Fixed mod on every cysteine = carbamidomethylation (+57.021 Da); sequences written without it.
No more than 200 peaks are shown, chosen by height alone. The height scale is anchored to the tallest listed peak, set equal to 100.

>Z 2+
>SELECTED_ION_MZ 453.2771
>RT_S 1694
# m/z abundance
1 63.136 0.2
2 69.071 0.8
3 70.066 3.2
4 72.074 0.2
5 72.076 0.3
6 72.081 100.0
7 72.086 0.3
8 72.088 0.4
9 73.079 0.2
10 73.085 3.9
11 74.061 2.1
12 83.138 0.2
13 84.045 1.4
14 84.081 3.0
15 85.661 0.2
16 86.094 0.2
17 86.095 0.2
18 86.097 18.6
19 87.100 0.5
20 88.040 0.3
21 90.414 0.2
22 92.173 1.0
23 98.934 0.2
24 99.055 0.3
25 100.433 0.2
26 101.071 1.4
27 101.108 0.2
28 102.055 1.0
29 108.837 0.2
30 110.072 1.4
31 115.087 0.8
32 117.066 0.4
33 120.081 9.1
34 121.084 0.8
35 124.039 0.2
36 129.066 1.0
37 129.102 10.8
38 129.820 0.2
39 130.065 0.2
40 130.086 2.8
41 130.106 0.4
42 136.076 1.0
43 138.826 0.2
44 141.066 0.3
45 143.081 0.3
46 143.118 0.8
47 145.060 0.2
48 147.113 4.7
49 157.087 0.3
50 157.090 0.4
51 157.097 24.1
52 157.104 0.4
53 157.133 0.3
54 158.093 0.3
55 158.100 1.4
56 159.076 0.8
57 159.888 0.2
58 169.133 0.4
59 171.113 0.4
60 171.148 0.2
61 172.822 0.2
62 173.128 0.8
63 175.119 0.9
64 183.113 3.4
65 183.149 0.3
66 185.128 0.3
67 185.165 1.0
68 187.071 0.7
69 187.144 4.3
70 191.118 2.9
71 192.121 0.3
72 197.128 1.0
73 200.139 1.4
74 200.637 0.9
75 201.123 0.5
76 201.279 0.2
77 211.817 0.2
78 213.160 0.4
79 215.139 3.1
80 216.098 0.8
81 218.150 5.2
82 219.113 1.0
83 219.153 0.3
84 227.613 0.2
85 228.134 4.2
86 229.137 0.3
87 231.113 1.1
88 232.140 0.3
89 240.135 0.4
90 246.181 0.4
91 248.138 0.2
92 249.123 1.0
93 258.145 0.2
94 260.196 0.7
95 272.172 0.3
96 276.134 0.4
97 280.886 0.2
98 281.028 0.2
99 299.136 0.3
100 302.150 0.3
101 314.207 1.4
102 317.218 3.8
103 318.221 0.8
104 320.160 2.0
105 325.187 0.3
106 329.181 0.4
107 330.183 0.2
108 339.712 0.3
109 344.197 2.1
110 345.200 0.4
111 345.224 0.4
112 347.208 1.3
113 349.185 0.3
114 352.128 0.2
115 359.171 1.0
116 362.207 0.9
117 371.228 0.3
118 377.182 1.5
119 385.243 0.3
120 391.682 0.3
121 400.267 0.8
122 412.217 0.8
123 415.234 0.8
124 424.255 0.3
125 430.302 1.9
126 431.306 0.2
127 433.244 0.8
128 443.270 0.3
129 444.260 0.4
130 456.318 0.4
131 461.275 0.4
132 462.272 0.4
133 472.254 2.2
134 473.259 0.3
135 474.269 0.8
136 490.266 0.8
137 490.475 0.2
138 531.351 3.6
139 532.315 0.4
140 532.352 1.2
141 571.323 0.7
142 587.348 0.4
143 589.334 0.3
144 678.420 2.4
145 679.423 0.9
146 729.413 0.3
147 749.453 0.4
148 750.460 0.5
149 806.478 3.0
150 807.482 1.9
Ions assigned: y1 147.113 | y2 218.150 | y3 317.218 | y4 430.302 | y5 531.351 | y6 678.420 | y6++ 339.712 | y7 749.453 | y8 806.478 | b2 157.097 | b3 228.134 | b6 589.334 | y1-NH3 130.086 | y2-NH3 201.123 | b6-H2O 571.323 | a2 129.102 | a3 200.139 | int. GA-CO 101.071 | int. GA 129.066 | int. VA-CO 143.118 | int. VA 171.113 | int. LV-CO 185.165 | int. TL-CO 187.144 | int. AF-CO 191.118 | int. TL-H2O 197.128 | int. LV 213.160 | int. TL 215.139 | int. AF 219.113 | int. FT-H2O 231.113 | int. FT 249.123 | int. GAF 276.134 | int. AFT-H2O 302.150 | int. TLV 314.207 | int. AFT 320.160 | int. FTL-H2O 344.197 | int. FTL 362.207 | int. GAFT 377.182 | int. TLVA 385.243 | int. AFTL 433.244 | int. FTLV 461.275 | Imm-V 72.081 | Imm-T 74.061 | Imm-K-NH3 84.081 | Imm-L/I 86.097 | Imm-K 101.108 | Imm-F 120.081 | Imm-L/I M+1 87.100 | Imm-F M+1 121.084 | int. AF-CO M+1 192.121 | y2 M+1 219.153 | b3 M+1 229.137 | y3 M+1 318.221 | int. FTL-H2O M+1 345.200 | y4 M+1 431.306 | y5 M+1 532.352 | y6 M+1 679.423 | y8 M+1 807.482
Best candidate: VGAFTLVAK
Confidence: very high
Mods: none
Theoretical neutral mass: 904.5382 Da
Matched intensity: 82%
Backbone bonds with an ion: 8 of 8
From protein: Aminotransferase (aspC, B6EMI6)
Taxon: Aliivibrio salmonicida
Neutral mass: 904.540 Da
Residues whose order the peaks leave open: none

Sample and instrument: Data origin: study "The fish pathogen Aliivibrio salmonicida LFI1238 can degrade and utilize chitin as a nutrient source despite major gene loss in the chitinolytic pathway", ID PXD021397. The analysed material came from Aliivibrio salmonicida LFI1238. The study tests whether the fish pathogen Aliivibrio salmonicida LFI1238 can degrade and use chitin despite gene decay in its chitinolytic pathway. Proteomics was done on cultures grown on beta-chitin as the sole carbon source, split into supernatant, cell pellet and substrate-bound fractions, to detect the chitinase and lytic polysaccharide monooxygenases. Recorded for this sample: strain: LFI1238; medium: minimal medium with 1% beta-chitin as sole carbon source; time: mid-exponential phase. Cleaved with trypsin. Note that the data were acquired on Q Exactive with HCD fragmentation.